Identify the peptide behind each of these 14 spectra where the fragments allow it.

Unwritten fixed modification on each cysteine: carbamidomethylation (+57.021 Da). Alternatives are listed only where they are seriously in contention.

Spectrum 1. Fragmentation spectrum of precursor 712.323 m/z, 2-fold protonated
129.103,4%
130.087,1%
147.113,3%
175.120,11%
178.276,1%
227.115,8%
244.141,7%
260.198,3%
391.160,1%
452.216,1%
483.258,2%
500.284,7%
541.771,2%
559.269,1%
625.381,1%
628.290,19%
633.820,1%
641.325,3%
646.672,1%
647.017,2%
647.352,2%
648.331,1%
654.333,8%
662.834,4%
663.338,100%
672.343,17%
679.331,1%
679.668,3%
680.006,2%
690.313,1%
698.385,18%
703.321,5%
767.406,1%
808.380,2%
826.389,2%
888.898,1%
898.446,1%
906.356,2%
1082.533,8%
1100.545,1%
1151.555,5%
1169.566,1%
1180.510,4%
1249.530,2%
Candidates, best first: none found

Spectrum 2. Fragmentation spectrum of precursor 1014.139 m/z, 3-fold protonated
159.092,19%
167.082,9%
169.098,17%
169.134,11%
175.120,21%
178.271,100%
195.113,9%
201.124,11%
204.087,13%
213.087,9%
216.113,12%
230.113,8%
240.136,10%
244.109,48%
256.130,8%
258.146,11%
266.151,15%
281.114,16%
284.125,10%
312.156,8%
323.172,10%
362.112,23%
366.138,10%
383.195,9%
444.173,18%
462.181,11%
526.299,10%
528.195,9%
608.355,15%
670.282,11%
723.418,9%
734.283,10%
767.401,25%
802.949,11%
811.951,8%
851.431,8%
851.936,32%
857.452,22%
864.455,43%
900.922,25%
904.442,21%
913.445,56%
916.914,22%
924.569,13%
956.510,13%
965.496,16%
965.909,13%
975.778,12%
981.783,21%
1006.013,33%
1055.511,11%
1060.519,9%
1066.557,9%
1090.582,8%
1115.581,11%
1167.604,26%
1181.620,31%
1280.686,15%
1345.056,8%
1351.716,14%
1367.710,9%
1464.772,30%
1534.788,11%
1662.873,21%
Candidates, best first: unidentified

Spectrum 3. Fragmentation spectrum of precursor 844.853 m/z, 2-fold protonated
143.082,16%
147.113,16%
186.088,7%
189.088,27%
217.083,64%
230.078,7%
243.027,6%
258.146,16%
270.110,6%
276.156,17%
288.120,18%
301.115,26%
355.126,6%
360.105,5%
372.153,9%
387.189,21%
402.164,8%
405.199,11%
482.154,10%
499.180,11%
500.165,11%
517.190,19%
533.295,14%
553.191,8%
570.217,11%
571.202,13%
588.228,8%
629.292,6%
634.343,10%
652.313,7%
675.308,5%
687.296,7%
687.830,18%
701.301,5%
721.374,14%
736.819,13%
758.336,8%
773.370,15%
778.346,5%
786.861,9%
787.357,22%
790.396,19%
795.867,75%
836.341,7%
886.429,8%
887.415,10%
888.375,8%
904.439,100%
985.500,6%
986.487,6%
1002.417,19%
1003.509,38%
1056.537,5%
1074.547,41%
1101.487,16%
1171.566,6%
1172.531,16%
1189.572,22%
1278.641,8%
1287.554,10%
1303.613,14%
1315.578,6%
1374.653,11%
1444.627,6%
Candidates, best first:
1) SEANDAVNS(+79.97)STKEEK - 0.90
2) SEANDAVNSS(+79.97)TKEEK - 0.05
Same sequence; the site is what is uncertain.
Chemical formula: C63H106N19O33P | Residues whose order the peaks leave open: S1-E2
Assigned peaks, taking the likeliest candidate:
143.082,16% <unknown>
147.113,16% <y1>
186.088,7% <internal AN>
189.088,27% <a2>
217.083,64% <b2>
230.078,7% <internal ND>
243.027,6% <unknown>
258.146,16% <y2-H2O>
270.110,6% <b3-H2O>
276.156,17% <y2>
288.120,18% <b3>
301.115,26% <internal AND>
355.126,6% <unknown>
360.105,5% <unknown>
372.153,9% <internal ANDA>
387.189,21% <y3-H2O>
402.164,8% <b4>
405.199,11% <y3>
482.154,10% <unknown>
499.180,11% <b5-H2O>
500.165,11% <b5-NH3>
517.190,19% <b5>
533.295,14% <y4>
553.191,8% <unknown>
570.217,11% <b6-H2O>
571.202,13% <b6-NH3>
588.228,8% <b6>
629.292,6% <unknown>
634.343,10% <y5>
652.313,7% <y12-H3PO4++>
675.308,5% <unknown>
687.296,7% <b7>
687.830,18% <y13-H3PO4++>
701.301,5% <y12++>
721.374,14% <y6>
736.819,13% <y13++>
758.336,8% <unknown>
773.370,15% <unknown>
778.346,5% <unknown>
786.861,9% <unknown>
787.357,22% <unknown>
790.396,19% <y7-H3PO4>
795.867,75% <precursor-H3PO4++>
836.341,7% <precursor-NH3++>
886.429,8% <unknown>
887.415,10% <unknown>
888.375,8% <y7>
904.439,100% <y8-H3PO4>
985.500,6% <unknown>
986.487,6% <unknown>
1002.417,19% <y8>
1003.509,38% <y9-H3PO4>
1056.537,5% <unknown>
1074.547,41% <y10-H3PO4>
1101.487,16% <y9>
1171.566,6% <unknown>
1172.531,16% <y10>
1189.572,22% <y11-H3PO4>
1278.641,8% <unknown>
1287.554,10% <y11>
1303.613,14% <y12-H3PO4>
1315.578,6% <b13-H3PO4>
1374.653,11% <y13-H3PO4>
1444.627,6% <b14-H3PO4>

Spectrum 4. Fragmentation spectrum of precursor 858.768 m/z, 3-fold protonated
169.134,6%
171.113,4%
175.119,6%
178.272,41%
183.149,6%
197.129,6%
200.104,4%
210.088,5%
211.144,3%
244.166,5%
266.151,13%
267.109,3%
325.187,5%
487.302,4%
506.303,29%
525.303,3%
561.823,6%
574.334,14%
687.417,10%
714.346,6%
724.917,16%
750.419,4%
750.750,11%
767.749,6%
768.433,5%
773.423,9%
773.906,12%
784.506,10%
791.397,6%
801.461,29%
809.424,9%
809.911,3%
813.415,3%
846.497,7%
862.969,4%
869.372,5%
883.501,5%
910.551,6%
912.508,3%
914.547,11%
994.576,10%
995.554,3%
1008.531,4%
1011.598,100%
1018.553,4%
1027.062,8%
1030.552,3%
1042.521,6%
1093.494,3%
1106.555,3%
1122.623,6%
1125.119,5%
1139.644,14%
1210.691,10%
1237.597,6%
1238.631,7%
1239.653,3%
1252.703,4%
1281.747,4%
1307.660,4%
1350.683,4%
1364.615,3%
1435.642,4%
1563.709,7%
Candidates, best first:
1) GTS(+79.97)PVTQVKDEAAAQPLNLSSRPK - 0.80
2) GT(+79.97)SPVTQVKDEAAAQPLNLSSRPK - 0.15
Same sequence; the site is what is uncertain.
Assigned peaks, taking the likeliest candidate:
169.134,6% <internal PV-CO>
171.113,4% <unknown>
175.119,6% <unknown>
178.272,41% <unknown>
183.149,6% <internal PL-CO>
197.129,6% <internal PV>
200.104,4% <internal AQ>
210.088,5% <unknown>
211.144,3% <internal PL>
244.166,5% <y2>
266.151,13% <unknown>
267.109,3% <unknown>
325.187,5% <internal PLN>
487.302,4% <y4>
506.303,29% <y9++>
525.303,3% <internal PVTQV>
561.823,6% <y10-NH3++>
574.334,14% <y5>
687.417,10% <y6>
714.346,6% <unknown>
724.917,16% <unknown>
750.419,4% <y21+++>
750.750,11% <y21+++ isotope>
767.749,6% <unknown>
768.433,5% <unknown>
773.423,9% <unknown>
773.906,12% <unknown>
784.506,10% <unknown>
791.397,6% <unknown>
801.461,29% <y7>
809.424,9% <unknown>
809.911,3% <unknown>
813.415,3% <unknown>
846.497,7% <unknown>
862.969,4% <y16++>
869.372,5% <unknown>
883.501,5% <unknown>
910.551,6% <unknown>
912.508,3% <y17++>
914.547,11% <y8>
994.576,10% <y9-NH3>
995.554,3% <unknown>
1008.531,4% <unknown>
1011.598,100% <y9>
1018.553,4% <y19-NH3++>
1027.062,8% <y19++>
1030.552,3% <unknown>
1042.521,6% <unknown>
1093.494,3% <b10>
1106.555,3% <unknown>
1122.623,6% <y10-NH3>
1125.119,5% <y21++>
1139.644,14% <y10>
1210.691,10% <y11>
1237.597,6% <unknown>
1238.631,7% <unknown>
1239.653,3% <unknown>
1252.703,4% <unknown>
1281.747,4% <y12>
1307.660,4% <unknown>
1350.683,4% <unknown>
1364.615,3% <b13>
1435.642,4% <b14>
1563.709,7% <b15>

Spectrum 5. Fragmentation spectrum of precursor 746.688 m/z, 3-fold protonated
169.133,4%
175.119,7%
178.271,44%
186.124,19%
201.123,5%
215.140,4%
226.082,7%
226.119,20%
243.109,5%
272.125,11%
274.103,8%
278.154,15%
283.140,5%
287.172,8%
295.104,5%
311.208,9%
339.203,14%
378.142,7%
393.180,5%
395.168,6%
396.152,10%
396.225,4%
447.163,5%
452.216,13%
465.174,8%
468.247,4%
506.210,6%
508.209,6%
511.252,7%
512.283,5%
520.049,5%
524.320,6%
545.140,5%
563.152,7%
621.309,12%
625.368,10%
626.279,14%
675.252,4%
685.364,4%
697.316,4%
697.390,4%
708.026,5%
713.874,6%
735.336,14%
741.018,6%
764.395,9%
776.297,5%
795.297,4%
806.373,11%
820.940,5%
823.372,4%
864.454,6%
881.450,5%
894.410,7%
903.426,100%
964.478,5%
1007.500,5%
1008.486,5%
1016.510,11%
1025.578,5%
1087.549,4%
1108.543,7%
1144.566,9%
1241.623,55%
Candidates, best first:
1) QNS(+79.97)TSLTGKPGALPANLDDMK - 0.65
2) QNST(+79.97)SLTGKPGALPANLDDMK - 0.25
3) QNSTS(+79.97)LTGKPGALPANLDDMK - 0.10
Same sequence; the site is what is uncertain.
Assigned peaks, taking the likeliest candidate:
169.133,4% <unknown>
175.119,7% <unknown>
178.271,44% <unknown>
186.124,19% <internal GK>
201.123,5% <internal SL>
215.140,4% <internal LT>
226.082,7% <b2-NH3>
226.119,20% <internal PGA>
243.109,5% <b2>
272.125,11% <unknown>
274.103,8% <unknown>
278.154,15% <y2>
283.140,5% <internal PAN>
287.172,8% <internal TGK>
295.104,5% <unknown>
311.208,9% <unknown>
339.203,14% <internal PGAL>
378.142,7% <unknown>
393.180,5% <y3>
395.168,6% <unknown>
396.152,10% <unknown>
396.225,4% <internal LPAN>
447.163,5% <unknown>
452.216,13% <y8++>
465.174,8% <unknown>
468.247,4% <unknown>
506.210,6% <unknown>
508.209,6% <y4>
511.252,7% <internal PANLD>
512.283,5% <unknown>
520.049,5% <unknown>
524.320,6% <unknown>
545.140,5% <unknown>
563.152,7% <unknown>
621.309,12% <unknown>
625.368,10% <unknown>
626.279,14% <internal PANLDD>
675.252,4% <unknown>
685.364,4% <y13++>
697.316,4% <unknown>
697.390,4% <unknown>
708.026,5% <unknown>
713.874,6% <y14++>
735.336,14% <y6>
741.018,6% <precursor-NH3+++>
764.395,9% <y15++>
776.297,5% <unknown>
795.297,4% <b7-NH3>
806.373,11% <y7>
820.940,5% <y16++>
823.372,4% <unknown>
864.454,6% <y17++>
881.450,5% <unknown>
894.410,7% <unknown>
903.426,100% <y8>
964.478,5% <unknown>
1007.500,5% <unknown>
1008.486,5% <unknown>
1016.510,11% <y9>
1025.578,5% <unknown>
1087.549,4% <y10>
1108.543,7% <unknown>
1144.566,9% <y11>
1241.623,55% <y12>

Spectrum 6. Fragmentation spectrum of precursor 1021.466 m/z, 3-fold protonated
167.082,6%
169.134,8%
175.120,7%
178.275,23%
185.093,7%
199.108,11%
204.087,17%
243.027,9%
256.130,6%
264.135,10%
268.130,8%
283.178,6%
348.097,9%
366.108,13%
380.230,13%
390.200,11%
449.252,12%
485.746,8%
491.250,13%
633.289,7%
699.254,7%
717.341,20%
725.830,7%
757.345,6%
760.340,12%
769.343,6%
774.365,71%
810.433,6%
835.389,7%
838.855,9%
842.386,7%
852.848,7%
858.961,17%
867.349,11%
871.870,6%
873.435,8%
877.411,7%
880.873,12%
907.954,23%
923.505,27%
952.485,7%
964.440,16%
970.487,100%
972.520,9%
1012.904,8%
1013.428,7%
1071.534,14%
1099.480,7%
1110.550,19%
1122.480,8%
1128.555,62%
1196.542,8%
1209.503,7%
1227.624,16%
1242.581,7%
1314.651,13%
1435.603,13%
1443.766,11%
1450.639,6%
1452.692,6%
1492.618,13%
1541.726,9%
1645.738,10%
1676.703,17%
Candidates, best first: no reliable match

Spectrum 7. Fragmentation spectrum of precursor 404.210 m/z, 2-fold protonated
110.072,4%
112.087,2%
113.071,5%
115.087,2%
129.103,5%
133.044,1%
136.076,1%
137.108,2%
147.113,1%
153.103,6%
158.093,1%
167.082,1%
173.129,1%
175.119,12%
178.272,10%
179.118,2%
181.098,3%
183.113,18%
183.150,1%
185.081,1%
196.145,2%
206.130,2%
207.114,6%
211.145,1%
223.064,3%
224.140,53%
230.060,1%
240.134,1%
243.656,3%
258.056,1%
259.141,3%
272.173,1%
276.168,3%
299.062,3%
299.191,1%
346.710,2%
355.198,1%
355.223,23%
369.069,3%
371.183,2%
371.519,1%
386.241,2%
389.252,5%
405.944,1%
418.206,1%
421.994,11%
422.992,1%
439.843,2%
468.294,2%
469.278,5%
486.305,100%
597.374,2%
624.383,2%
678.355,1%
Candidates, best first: unidentified

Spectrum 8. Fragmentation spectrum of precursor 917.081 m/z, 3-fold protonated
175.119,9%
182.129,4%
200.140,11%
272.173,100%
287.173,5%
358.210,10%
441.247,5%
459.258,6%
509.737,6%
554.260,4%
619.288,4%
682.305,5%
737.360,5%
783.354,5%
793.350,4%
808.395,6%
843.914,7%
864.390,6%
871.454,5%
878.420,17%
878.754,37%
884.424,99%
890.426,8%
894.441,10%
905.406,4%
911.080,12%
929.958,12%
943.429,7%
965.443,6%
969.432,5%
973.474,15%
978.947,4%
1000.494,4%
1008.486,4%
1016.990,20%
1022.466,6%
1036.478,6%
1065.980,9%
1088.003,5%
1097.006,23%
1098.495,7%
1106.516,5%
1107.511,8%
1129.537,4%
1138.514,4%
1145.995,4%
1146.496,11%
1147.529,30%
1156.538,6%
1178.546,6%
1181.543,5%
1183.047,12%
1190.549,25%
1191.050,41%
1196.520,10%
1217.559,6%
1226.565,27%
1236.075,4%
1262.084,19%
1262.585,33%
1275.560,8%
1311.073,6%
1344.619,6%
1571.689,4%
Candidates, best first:
1) KASATCSSATAAASSGLEEWTSRS(+79.97)PR - 0.90
2) KASATCSSATAAASSGLEEWTS(+79.97)RSPR - 0.05
Same sequence; the site is what is uncertain.
Chemical formula: C108H178N35O45PS | Residues whose order the peaks leave open: S14-E19, S22-S24
Assigned peaks, taking the likeliest candidate:
175.119,9% <y1>
182.129,4% <b2-H2O>
200.140,11% <b2>
272.173,100% <y2>
287.173,5% <b3>
358.210,10% <b4>
441.247,5% <b5-H2O>
459.258,6% <b5>
509.737,6% <b11-H2O++>
554.260,4% <b12++>
619.288,4% <b6>
682.305,5% <y5>
737.360,5% <y13-H3PO4++>
783.354,5% <y6>
793.350,4% <b8>
808.395,6% <y15-H3PO4++>
843.914,7% <y16-H3PO4++>
864.390,6% <b9>
871.454,5% <y7-H3PO4>
878.420,17% <unknown>
878.754,37% <unknown>
884.424,99% <precursor-H3PO4+++>
890.426,8% <unknown>
894.441,10% <y17-H3PO4++>
905.406,4% <unknown>
911.080,12% <precursor-H2O+++>
929.958,12% <y18-H3PO4++>
943.429,7% <y17++>
965.443,6% <b10>
969.432,5% <y7>
973.474,15% <y19-H3PO4++>
978.947,4% <y18++>
1000.494,4% <y8-H3PO4>
1008.486,4% <a11>
1016.990,20% <y20-H3PO4++>
1022.466,6% <y19++>
1036.478,6% <b11>
1065.980,9% <y20++>
1088.003,5% <unknown>
1097.006,23% <y21-H3PO4++>
1098.495,7% <unknown>
1106.516,5% <unknown>
1107.511,8% <b12>
1129.537,4% <y9-H3PO4>
1138.514,4% <unknown>
1145.995,4% <y21++>
1146.496,11% <y21++ isotope>
1147.529,30% <b23-NH3++>
1156.538,6% <unknown>
1178.546,6% <b13>
1181.543,5% <unknown>
1183.047,12% <y23-H3PO4++>
1190.549,25% <b24-H3PO4++>
1191.050,41% <b24-H3PO4++ isotope>
1196.520,10% <y22++>
1217.559,6% <unknown>
1226.565,27% <y24-H3PO4++>
1236.075,4% <unknown>
1262.084,19% <y25-H3PO4++>
1262.585,33% <y25-H3PO4++ isotope>
1275.560,8% <y24++>
1311.073,6% <y25++>
1344.619,6% <unknown>
1571.689,4% <y13>

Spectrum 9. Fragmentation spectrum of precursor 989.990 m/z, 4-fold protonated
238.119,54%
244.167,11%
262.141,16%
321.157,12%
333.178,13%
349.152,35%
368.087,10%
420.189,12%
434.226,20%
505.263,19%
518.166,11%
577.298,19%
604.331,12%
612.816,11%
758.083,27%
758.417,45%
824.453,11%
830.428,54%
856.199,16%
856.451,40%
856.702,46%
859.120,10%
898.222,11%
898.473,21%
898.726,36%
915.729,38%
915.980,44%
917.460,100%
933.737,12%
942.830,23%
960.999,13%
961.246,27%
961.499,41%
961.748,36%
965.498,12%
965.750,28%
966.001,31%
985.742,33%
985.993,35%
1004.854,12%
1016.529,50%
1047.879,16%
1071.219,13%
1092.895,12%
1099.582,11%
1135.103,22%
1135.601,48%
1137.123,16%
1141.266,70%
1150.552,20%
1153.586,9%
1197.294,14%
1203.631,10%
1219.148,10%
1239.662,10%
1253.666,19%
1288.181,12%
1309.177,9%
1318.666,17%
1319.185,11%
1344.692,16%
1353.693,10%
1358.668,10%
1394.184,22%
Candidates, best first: no peptide assigned

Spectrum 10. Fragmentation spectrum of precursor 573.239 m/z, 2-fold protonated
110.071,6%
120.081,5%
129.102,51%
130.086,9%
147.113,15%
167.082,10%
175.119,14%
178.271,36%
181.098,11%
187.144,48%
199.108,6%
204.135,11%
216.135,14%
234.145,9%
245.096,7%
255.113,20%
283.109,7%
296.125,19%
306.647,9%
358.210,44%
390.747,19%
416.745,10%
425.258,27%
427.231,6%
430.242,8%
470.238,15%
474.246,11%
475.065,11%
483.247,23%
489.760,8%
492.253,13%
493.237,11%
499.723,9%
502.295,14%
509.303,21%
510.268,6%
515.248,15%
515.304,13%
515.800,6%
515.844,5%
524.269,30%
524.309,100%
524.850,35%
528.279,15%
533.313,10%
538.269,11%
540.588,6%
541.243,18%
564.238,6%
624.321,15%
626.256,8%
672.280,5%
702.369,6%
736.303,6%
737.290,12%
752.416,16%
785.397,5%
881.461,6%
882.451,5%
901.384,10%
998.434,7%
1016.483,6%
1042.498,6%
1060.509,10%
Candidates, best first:
1) M(+15.99)PFQTS(+79.97)PGGK - 0.98
Chemical formula: C46H73N12O18PS | Residues whose order the peaks leave open: F3-Q4, T5-S6, P7-G8
Assigned peaks:
110.071,6% <unknown>
120.081,5% <immonium F>
129.102,51% <y1-H2O>
130.086,9% <y1-NH3>
147.113,15% <y1>
167.082,10% <unknown>
175.119,14% <unknown>
178.271,36% <unknown>
181.098,11% <b2-CH4SO>
187.144,48% <unknown>
199.108,6% <unknown>
204.135,11% <y2>
216.135,14% <unknown>
234.145,9% <unknown>
245.096,7% <b2>
255.113,20% <unknown>
283.109,7% <unknown>
296.125,19% <unknown>
306.647,9% <unknown>
358.210,44% <y4>
390.747,19% <unknown>
416.745,10% <unknown>
425.258,27% <unknown>
427.231,6% <y5-H3PO4>
430.242,8% <unknown>
470.238,15% <unknown>
474.246,11% <unknown>
475.065,11% <unknown>
483.247,23% <unknown>
489.760,8% <unknown>
492.253,13% <unknown>
493.237,11% <unknown>
499.723,9% <y9++>
502.295,14% <unknown>
509.303,21% <unknown>
510.268,6% <unknown>
515.248,15% <unknown>
515.304,13% <unknown>
515.800,6% <unknown>
515.844,5% <unknown>
524.269,30% <unknown>
524.309,100% <unknown>
524.850,35% <unknown>
528.279,15% <y6-H3PO4>
533.313,10% <unknown>
538.269,11% <unknown>
540.588,6% <unknown>
541.243,18% <precursor-CH4SO++>
564.238,6% <precursor-H2O++>
624.321,15% <unknown>
626.256,8% <y6>
672.280,5% <unknown>
702.369,6% <unknown>
736.303,6% <y7-H2O>
737.290,12% <y7-NH3>
752.416,16% <unknown>
785.397,5% <unknown>
881.461,6% <unknown>
882.451,5% <unknown>
901.384,10% <y8>
998.434,7% <y9>
1016.483,6% <unknown>
1042.498,6% <unknown>
1060.509,10% <unknown>

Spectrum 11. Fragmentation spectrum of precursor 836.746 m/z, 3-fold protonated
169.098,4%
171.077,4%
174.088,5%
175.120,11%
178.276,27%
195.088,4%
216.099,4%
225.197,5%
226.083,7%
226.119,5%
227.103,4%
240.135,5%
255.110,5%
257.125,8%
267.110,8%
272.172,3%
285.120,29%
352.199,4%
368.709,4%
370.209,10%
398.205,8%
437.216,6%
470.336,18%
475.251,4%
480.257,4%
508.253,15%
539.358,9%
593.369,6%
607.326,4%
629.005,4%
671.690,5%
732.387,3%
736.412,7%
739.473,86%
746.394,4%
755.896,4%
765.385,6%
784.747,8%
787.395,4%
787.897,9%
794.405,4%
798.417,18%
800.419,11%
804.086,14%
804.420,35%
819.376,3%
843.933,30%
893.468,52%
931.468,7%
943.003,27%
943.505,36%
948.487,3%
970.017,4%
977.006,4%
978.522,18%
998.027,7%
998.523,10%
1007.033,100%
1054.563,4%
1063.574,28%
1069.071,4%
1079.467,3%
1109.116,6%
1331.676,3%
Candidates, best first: no confident match

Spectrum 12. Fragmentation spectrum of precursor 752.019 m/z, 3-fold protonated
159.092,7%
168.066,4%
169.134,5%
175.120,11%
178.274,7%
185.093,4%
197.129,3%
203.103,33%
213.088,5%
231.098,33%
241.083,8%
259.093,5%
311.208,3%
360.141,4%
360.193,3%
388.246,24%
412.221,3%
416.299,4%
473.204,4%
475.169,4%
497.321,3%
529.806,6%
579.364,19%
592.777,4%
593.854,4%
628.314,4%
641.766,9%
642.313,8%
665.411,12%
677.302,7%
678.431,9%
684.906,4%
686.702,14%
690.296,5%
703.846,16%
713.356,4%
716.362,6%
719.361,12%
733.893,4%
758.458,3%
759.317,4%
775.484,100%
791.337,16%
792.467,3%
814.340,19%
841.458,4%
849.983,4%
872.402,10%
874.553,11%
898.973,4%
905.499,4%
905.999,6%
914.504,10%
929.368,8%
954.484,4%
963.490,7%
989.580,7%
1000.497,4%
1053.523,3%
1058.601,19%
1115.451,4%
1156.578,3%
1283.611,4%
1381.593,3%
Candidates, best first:
1) TEEDSKS(+79.97)IKS(+79.97)DVPVYLKR - 0.95
2) TEEDS(+79.97)KSIKS(+79.97)DVPVYLKR - 0.05
Same sequence; the site is what is uncertain.
Chemical formula: C91H154N24O38P2 | Residues whose order the peaks leave open: T1-E2, S5-K6, S7-K9, L16-K17
Assigned peaks, taking the likeliest candidate:
159.092,7% <unknown>
168.066,4% <unknown>
169.134,5% <internal VP-CO>
175.120,11% <y1>
178.274,7% <unknown>
185.093,4% <unknown>
197.129,3% <internal VP>
203.103,33% <a2>
213.088,5% <b2-H2O>
231.098,33% <b2>
241.083,8% <internal EE-H2O>
259.093,5% <internal EE>
311.208,3% <unknown>
360.141,4% <b3>
360.193,3% <internal PVY>
388.246,24% <y6++>
412.221,3% <unknown>
416.299,4% <y3>
473.204,4% <unknown>
475.169,4% <b4>
497.321,3% <unknown>
529.806,6% <y9-H3PO4++>
579.364,19% <y4>
592.777,4% <unknown>
593.854,4% <y10-H3PO4++>
628.314,4% <unknown>
641.766,9% <b11-H3PO4++>
642.313,8% <unknown>
665.411,12% <unknown>
677.302,7% <unknown>
678.431,9% <y5>
684.906,4% <unknown>
686.702,14% <unknown>
690.296,5% <b6>
703.846,16% <unknown>
713.356,4% <unknown>
716.362,6% <unknown>
719.361,12% <precursor-H3PO4+++>
733.893,4% <y12-H3PO4++>
758.458,3% <y6-NH3>
759.317,4% <b7-H3PO4>
775.484,100% <y6>
791.337,16% <unknown>
792.467,3% <unknown>
814.340,19% <unknown>
841.458,4% <y14-H3PO4++>
849.983,4% <unknown>
872.402,10% <b8-H3PO4>
874.553,11% <y7>
898.973,4% <y15-H3PO4++>
905.499,4% <unknown>
905.999,6% <unknown>
914.504,10% <unknown>
929.368,8% <unknown>
954.484,4% <unknown>
963.490,7% <y16-H3PO4++>
989.580,7% <y8>
1000.497,4% <b9-H3PO4>
1053.523,3% <unknown>
1058.601,19% <y9-H3PO4>
1115.451,4% <unknown>
1156.578,3% <y9>
1283.611,4% <unknown>
1381.593,3% <b12-H3PO4>

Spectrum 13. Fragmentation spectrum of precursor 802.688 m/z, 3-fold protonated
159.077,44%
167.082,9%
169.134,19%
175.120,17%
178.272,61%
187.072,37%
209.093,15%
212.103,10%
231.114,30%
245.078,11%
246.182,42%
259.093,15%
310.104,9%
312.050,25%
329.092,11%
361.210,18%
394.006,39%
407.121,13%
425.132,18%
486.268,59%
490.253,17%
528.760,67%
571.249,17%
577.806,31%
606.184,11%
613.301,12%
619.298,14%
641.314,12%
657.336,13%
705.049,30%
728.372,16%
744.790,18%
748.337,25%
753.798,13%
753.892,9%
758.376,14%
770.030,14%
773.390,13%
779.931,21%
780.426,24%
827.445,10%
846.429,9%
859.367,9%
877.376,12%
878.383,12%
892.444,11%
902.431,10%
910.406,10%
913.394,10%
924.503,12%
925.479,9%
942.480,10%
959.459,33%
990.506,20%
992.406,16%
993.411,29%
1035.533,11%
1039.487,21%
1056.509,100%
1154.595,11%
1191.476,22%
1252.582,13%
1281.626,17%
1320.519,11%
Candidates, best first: no peptide assigned

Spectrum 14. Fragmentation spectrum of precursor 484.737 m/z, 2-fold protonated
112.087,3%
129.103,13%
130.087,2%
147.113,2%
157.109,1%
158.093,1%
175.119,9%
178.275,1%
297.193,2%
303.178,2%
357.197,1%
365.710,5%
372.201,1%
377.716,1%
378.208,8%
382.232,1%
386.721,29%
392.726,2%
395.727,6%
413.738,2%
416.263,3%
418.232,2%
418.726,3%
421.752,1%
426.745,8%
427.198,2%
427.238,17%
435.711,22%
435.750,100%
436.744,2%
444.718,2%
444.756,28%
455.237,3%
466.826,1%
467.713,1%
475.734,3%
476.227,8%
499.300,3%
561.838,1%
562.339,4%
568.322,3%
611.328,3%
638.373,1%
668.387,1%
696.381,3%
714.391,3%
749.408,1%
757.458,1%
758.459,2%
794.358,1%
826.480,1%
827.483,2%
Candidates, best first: no reliable match

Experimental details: The study covers Saccharomyces cerevisiae and Homo sapiens. For these measurements the instrument was Orbitrap Fusion Lumos.